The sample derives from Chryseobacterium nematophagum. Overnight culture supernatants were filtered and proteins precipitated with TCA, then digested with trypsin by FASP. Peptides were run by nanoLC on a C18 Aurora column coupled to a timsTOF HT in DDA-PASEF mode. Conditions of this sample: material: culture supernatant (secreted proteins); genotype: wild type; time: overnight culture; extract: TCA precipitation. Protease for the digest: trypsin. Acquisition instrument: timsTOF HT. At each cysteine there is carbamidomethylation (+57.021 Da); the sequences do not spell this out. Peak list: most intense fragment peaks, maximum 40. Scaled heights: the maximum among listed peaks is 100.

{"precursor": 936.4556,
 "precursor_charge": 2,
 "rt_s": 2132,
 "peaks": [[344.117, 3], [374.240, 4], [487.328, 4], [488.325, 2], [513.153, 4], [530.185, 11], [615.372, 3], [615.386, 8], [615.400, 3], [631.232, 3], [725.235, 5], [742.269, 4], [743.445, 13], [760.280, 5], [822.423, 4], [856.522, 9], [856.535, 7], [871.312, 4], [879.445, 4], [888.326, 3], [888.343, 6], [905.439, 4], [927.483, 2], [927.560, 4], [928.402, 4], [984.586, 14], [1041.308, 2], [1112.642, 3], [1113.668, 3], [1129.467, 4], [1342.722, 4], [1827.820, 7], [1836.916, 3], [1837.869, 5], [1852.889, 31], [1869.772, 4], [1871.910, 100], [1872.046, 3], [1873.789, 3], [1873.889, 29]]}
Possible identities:
1. NDNGQ[+0.9840]TEQGALQQLNIK (0.50)
2. NDN[+0.9840]GQTEQGALQQLNIK (0.40)
These differ only in where the modification sits.
Precursor neutral mass: 1870.897 Da
Fragment assignments (best match): 1871.910 precursor, 984.586 y9, 743.445 y6, 530.185 b5, 856.522 y7, 615.386 y5, 760.280 b7, 927.560 y8, 374.240 y3, 871.312 b8-17, 487.328 y4, 742.269 b7-18, 513.153 b5-17, 1342.722 y12, 1129.467 b11, 879.445 y16^2, 344.117 b3, 631.232 b6, 1112.642 y10, 888.326 b8